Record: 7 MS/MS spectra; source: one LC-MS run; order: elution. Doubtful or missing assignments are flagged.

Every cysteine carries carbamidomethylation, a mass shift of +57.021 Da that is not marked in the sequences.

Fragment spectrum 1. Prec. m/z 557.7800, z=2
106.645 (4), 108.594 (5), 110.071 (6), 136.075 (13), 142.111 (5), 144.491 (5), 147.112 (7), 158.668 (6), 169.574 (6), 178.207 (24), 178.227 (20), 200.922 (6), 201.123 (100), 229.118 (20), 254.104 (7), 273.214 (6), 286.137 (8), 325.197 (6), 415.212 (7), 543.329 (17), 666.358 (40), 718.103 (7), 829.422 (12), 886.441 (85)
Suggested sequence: DLGYGK[GG]GYK
Certainty: good, 90%
Also possible: DLGYGKGYK[GG] (speculative, 5%)
Positional isomers that this scan does not fully resolve.
Elemental formula: C50H75N13O16
Calculated mass: 1113.5455 Da
Mass error: -0.0 ppm
From protein: ATPase WRNIP1 (WRNIP1, Q96S55)
Measured neutral mass: 1113.545 Da
Peak identities, assuming the first:
136.075 → imm(Y)
147.112 → y1
201.123 → a2
229.118 → b2
286.137 → b3
415.212 → y6(2+)
666.358 → y5
829.422 → y6
886.441 → y7

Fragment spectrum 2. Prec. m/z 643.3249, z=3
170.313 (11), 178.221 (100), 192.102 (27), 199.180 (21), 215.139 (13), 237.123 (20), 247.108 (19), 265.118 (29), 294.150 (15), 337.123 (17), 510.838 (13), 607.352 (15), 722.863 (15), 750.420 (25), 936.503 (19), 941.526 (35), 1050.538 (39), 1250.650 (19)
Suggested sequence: YTEGVQSLNWTK[GG]IM[Oxidation]K
Certainty: good, 90%
Elemental formula: C85H134N22O27S
Calculated mass: 1926.9509 Da
Mass error: +1.0 ppm
From protein: FACT complex subunit SPT16 (SUPT16H, Q9Y5B9)
Measured neutral mass: 1926.953 Da
Peak identities:
237.123 → a2
247.108 → b2-H2O
265.118 → b2
294.150 → y2
750.420 → y5
936.503 → y6
1050.538 → y7
1250.650 → y9

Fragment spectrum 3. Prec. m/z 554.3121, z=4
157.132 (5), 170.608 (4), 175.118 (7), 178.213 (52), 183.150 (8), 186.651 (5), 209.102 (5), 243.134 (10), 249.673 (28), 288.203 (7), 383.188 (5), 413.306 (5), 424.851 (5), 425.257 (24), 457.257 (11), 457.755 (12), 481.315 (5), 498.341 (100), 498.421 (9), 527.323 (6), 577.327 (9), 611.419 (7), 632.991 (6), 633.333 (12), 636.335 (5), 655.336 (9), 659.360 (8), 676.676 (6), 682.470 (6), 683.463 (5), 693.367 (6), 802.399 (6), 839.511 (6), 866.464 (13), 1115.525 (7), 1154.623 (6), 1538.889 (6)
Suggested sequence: K[GG]GKVLAQQGEYSEAIPILR
Certainty: tentative, 50%
Also possible: KGK[GG]VLAQQGEYSEAIPILR (tentative, 40%)
Positional isomers that this scan does not fully resolve.
From protein: Peptidyl-prolyl cis-trans isomerase FKBP8 (FKBP8, Q14318)
Measured neutral mass: 2213.219 Da
Peak identities, assuming the first:
175.118 → y1
249.673 → y4(2+)
288.203 → y2
481.315 → y4-NH3
498.341 → y4
527.323 → b4
577.327 → b10(2+)
611.419 → y5
682.470 → y6
693.367 → b12-H2O(2+)
802.399 → b14(2+)
839.511 → b7

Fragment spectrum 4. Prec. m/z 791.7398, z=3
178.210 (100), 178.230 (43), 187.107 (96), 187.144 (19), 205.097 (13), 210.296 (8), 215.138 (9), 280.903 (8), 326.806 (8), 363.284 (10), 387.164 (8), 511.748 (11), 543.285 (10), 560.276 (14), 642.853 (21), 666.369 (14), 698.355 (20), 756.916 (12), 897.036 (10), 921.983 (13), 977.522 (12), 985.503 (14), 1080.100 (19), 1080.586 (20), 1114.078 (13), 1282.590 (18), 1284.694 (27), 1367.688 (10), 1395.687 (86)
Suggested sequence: FGAQQDTIEVPEK[GG]DLVDKAR
Certainty: speculative, 35%
Also possible: FGAQQDTIEVPEKDLVDK[GG]AR (speculative, 25%); other (tentative, 40%)
Positional isomers that this scan does not fully resolve.
Measured neutral mass: 2372.198 Da
Peak identities, assuming the first:
205.097 → b2
387.164 → b4-NH3
642.853 → y10(2+)
756.916 → y12(2+)
985.503 → y16(2+)
1284.694 → y10

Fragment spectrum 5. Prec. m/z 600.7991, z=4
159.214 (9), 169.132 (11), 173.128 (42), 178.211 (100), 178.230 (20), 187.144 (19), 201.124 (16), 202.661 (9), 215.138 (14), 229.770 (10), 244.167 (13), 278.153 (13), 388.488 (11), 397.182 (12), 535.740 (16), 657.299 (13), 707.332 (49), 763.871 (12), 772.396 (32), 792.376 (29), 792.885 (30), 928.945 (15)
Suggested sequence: SLTK[GG]CIGITIETRPDYCMK
Certainty: good, 90%
Elemental formula: C101H170N28O33S3
Calculated mass: 2399.1647 Da
Mass error: +1.1 ppm
From protein: Elongator complex protein 3 (ELP3, Q9H9T3)
Measured neutral mass: 2399.167 Da
Peak identities:
173.128 → a2
201.124 → b2
278.153 → y2
535.740 → y8(2+)
707.332 → y11(2+)
763.871 → y12(2+)
792.376 → y13(2+)
792.885 → y13(2+) 13C
928.945 → y15(2+)

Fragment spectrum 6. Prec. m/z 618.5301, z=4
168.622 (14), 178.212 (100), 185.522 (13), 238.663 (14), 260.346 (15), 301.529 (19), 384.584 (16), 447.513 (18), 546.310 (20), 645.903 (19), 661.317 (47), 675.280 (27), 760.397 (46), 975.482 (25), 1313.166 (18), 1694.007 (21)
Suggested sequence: HDKYMADMDELFSQVDEK[GG]R
Certainty: good, 90%
Elemental formula: C104H159N29O37S2
Calculated mass: 2470.0893 Da
Mass error: +0.8 ppm
From protein: E3 ubiquitin-protein ligase CHIP (STUB1, Q9UNE7)
Measured neutral mass: 2470.091 Da
Peak identities:
546.310 → y3
661.317 → y4
675.280 → b5
760.397 → y5
975.482 → y7

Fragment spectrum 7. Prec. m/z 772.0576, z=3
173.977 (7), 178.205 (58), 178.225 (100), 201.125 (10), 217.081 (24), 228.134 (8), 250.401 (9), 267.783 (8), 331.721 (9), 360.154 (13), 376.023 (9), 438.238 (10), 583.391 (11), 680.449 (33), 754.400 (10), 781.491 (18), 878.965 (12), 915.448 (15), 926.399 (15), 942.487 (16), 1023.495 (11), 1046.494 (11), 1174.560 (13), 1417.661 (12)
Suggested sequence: SEIDLVQIK[GG]QMFAQMYQK
Certainty: good, 90%
Elemental formula: C102H164N26O31S2
Calculated mass: 2313.1497 Da
Mass error: +0.5 ppm
From protein: Annexin A7 (ANXA7, P20073)
Measured neutral mass: 2313.151 Da
Peak identities:
217.081 → b2
438.238 → y3
878.965 → y13(2+)
915.448 → y7
1046.494 → y8
1174.560 → y9

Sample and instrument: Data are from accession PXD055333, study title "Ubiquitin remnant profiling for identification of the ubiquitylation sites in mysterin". The sample originates from Homo sapiens. Conditions of this sample: strain: HEK293T; material: cells; genotype: mysterin RING finger and ATPase mutant (H4014N/K2426A/K2775A) overexpression; extract: K-ε-GG ubiquitin remnant peptide enrichment. The protease used was trypsin. Setup: Orbitrap Fusion Lumos, HCD.